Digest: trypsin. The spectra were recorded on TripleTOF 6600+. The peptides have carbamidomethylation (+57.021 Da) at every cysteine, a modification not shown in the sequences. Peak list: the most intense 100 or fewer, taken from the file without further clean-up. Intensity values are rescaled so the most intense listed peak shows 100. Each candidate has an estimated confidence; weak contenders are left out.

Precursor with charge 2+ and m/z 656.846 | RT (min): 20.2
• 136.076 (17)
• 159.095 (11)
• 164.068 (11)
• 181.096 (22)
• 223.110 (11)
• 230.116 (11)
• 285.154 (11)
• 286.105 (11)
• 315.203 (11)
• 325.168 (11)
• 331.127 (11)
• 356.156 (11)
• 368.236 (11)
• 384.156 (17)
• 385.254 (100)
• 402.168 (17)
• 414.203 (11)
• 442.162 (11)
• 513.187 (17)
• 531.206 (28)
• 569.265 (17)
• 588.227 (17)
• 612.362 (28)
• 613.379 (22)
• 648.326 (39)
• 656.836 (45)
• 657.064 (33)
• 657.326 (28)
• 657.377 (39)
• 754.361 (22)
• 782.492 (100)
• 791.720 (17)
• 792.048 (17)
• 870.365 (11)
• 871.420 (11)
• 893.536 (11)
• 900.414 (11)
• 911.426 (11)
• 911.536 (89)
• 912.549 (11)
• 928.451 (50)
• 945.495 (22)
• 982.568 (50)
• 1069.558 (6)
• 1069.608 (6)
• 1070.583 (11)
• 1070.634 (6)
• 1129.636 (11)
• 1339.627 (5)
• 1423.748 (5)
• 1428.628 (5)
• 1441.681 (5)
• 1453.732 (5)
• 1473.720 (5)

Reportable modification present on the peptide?
No, none.

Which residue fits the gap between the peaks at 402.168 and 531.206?
That is a gap of 129.038, so it matches glutamate (E) (residue mass 129.043).

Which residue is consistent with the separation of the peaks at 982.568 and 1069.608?
The gap is 87.040, which matches serine (S), residue mass 87.032.

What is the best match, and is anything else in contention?
AGDSAEGLNIPIR (0.99)

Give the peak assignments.
385.25: y3 | 782.49: y7 | 911.54: y8 | 982.57: y9 | 1069.61: y10 | 331.13: b4 | 402.17: b5 | 531.21: b6 | 588.23: b7 | 928.45: b10 | 368.24: y3-NH3 | 893.54: y8-H2O | 384.16: b5-H2O | 513.19: b6-H2O | 911.43: b10-NH3 | 648.33: parent-NH3^2+ | 414.20: int. EGLN

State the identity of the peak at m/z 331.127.
At m/z 331.127 the ion is b4, which denotes the first 4 residues (AGDS), charge 1+.

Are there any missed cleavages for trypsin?
None present.

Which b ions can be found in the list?
b4, b5, b6, b7 and b10.

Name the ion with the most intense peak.
You are looking at y7 at m/z 782.492, which corresponds to the last 7 residues (GLNIPIR), charge 1+.